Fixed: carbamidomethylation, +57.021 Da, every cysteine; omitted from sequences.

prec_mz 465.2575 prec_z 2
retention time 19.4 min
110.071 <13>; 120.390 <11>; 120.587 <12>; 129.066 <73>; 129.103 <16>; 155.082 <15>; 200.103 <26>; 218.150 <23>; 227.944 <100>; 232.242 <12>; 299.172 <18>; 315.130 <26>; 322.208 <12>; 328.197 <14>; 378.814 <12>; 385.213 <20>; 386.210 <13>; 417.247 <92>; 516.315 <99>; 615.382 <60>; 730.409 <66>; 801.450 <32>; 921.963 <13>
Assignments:
129.07 b2
129.10 y1-18
200.10 b3
218.15 y2
299.17 internal VAQ
315.13 b4
328.20 y3-18
417.25 y4
516.32 y5
615.38 y6
730.41 y7
801.45 y8
Best match: GAADVVAQAK
Est. probability: 0.99
Explained intensity: 70%
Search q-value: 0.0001
From protein: Dihydropyrimidinase-related protein 4 (Dpysl4, G5BFB4)
Protein positions: 259-268
Observed mass: 928.500 Da

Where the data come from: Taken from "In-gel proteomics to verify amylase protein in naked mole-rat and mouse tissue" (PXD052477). Species listed for the study: Mus musculus and Heterocephalus glaber. Sample details: extract: in-gel tryptic digest. For digestion, trypsin was used. Mass spectrometer: Orbitrap Exploris 480. Fragmentation method: HCD.